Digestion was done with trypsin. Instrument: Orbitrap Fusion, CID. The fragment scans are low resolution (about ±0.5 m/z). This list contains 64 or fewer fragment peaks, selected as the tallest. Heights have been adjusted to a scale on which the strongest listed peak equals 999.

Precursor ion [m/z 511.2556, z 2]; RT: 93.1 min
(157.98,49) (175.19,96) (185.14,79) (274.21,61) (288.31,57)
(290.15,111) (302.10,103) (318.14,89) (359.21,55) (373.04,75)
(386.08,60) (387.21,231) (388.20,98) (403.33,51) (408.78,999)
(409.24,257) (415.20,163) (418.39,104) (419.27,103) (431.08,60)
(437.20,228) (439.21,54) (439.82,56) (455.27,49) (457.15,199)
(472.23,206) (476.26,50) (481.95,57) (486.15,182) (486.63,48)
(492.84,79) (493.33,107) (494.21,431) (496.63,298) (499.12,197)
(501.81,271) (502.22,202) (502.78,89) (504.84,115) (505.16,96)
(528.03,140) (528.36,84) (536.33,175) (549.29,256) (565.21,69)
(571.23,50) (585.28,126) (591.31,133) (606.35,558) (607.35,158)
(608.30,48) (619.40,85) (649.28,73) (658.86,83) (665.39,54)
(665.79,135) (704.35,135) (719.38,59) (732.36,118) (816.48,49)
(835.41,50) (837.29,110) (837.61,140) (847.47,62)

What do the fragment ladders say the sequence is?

A neutral mass of 1020.497 Da follows from the precursor at m/z 511.2556 with charge 2+.

y ions: C-terminus first, starting mass water plus a proton (19.018):
y1 175.19: +156.17 = R
y2 290.15: +114.96 = D
y3 437.20: +147.05 = F
y4 536.33: +99.13 = V
y5 649.28: +112.95 = L/I
y6 835.41: +186.13 = W
Delta mass, final y ion to intact peptide (MH+): 186.09 = a gap consistent with W, or A + D, or E + G, or S + V

b series (read from the N-terminus; start 1.007, a proton):
b 373.04: +372.03 = a gap consistent with W + W
b 486.15: +113.11 = L/I
b 585.28: +99.13 = V
b 732.36: +147.08 = F
b 847.47: +115.11 = D
Last b -> MH+ - H2O (whole peptide): 156.02 = R

Sequence with mass gaps: <186.09>WLVFDR. Mass does not tell L from I, so L stands for either.

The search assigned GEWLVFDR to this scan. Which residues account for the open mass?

The gap of 186.09 is GE, calculated 186.064.
Its calculated mass is 1020.503 Da, and the precursor gives 1020.497.

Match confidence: 99%
Assignments: 175.19 -> y1; 290.15 -> y2; 373.04 -> b3; 418.39 -> y6++; 437.20 -> y3; 486.15 -> b4; 502.22 -> parent-H2O++; 536.33 -> y4; 585.28 -> b5; 649.28 -> y5; 704.35 -> a6; 732.36 -> b6; 835.41 -> y6; 847.47 -> b7